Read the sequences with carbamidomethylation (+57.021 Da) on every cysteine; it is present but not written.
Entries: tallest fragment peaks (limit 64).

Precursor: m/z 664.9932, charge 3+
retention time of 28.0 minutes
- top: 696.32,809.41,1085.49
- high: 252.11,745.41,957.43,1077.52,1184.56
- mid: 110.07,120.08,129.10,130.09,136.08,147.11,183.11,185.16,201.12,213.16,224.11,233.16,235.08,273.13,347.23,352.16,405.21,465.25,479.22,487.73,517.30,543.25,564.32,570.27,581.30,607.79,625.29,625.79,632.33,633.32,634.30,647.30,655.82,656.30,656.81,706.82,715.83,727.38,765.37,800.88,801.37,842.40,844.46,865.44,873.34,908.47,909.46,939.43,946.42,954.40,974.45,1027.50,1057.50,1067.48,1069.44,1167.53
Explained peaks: 110.07 [imm(H)], 129.10 [y1-H2O], 130.09 [y1-NH3], 136.08 [imm(Y)], 147.11 [y1], 183.11 [TV-H2O internal], 185.16 [a2], 201.12 [TV internal], 213.16 [b2], 347.23 [y3], 352.16 [VDH internal], 405.21 [y7++], 465.25 [b4], 479.22 [b8++], 517.30 [y5-CH4SO], 543.25 [b9++], 564.32 [b5], 581.30 [y5], 625.29 [y11-NH3++], 625.79 [y11-NH3++ isotope], 632.33 [y6-CH4SO], 696.32 [y6], 706.82 [y12-NH3++], 727.38 [b6], 745.41 [y7-CH4SO], 809.41 [y7], 842.40 [b7], 908.47 [y8], 939.43 [b8-H2O], 957.43 [b8], 1057.50 [a9], 1067.48 [b9-H2O], 1085.49 [b9], 1167.53 [b10-NH3], 1184.56 [b10]
Potential peptides: {"LVDHVYDDQVIDSM[Oxidation]TVK": 0.99}
Modified residues: oxidation on M14 | Formula: C86H137N21O31S | Calculated monoisotopic mass: 1991.9510 Da | Intensity explained: 68% | Bonds covered: 12 of 16

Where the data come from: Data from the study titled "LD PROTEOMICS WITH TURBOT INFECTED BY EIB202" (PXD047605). Organism(s): Scophthalmus maximus. Liver homogenised in sucrose buffer, lipid droplets purified by ultracentrifugation and washing, proteins extracted; 4D label-free LC-MS/MS on Q Exactive HF. The sample: material: liver lipid droplets; time: 48 hours post-injection; treatment: PBS injection (control). The peptides come from proteins digested with trypsin. Which instrument and fragmentation? Q Exactive HF and HCD.